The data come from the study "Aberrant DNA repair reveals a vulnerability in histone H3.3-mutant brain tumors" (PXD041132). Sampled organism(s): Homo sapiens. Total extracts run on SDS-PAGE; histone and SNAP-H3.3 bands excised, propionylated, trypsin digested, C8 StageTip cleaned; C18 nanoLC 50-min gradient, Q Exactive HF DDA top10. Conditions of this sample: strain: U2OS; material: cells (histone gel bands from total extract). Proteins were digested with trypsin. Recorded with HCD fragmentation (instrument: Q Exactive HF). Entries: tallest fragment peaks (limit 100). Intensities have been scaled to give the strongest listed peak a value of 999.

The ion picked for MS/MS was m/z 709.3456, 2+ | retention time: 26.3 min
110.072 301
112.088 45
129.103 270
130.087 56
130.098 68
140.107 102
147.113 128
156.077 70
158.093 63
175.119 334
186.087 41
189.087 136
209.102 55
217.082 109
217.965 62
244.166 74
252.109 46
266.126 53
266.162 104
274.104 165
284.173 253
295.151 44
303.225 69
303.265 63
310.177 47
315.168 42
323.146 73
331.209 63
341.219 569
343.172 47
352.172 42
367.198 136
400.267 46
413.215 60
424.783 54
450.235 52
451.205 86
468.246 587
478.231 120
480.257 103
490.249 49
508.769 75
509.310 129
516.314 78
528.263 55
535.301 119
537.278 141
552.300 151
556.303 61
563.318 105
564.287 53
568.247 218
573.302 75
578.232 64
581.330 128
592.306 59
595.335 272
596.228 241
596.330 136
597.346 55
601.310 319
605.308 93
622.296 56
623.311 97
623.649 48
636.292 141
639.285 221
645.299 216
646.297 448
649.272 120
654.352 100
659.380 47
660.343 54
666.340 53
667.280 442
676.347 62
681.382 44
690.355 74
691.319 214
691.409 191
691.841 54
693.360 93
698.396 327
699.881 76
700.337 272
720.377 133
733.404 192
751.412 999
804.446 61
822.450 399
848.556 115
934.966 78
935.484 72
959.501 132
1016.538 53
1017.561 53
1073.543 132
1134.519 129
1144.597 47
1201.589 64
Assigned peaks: y1 (147.113), y2 (284.173), y3 (413.215), y5 (654.352), y6 (751.412), y7 (822.450), y8 (959.501), y8++ (480.257), y9 (1016.538), y9++ (508.769), y10 (1073.543), y10++ (537.278), y11 (1144.597), y12++ (601.310), b2 (217.082), b3 (274.104), b8 (667.280), b12 (1134.519), b13++ (636.292), y1-H2O (129.103), y1-NH3 (130.087), y2-H2O (266.162), y6-H2O (733.404), y7-H2O (804.446), y11-NH3++ (564.287), y12-H2O++ (592.306), b7-H2O (578.232), b8-H2O (649.272), a2 (189.087), a8 (639.285), p-H2O++ (700.337), int. GAG (186.087), int. GGH (252.109), int. GHA (266.126), int. AGGH (323.146), int. PGK[Propionyl]E (468.246), int. PGK[Propionyl]EH (605.308), imm(H) (110.072)
Best hit: SEGAGGHAPGK[Propionyl]EHK
Certainty: very likely, 90%
Modified residues: propionylation on K11
Calculated mass: 1416.6746 Da
Species: Homo sapiens
Order not shown by the fragments: S1-E2, G10-K11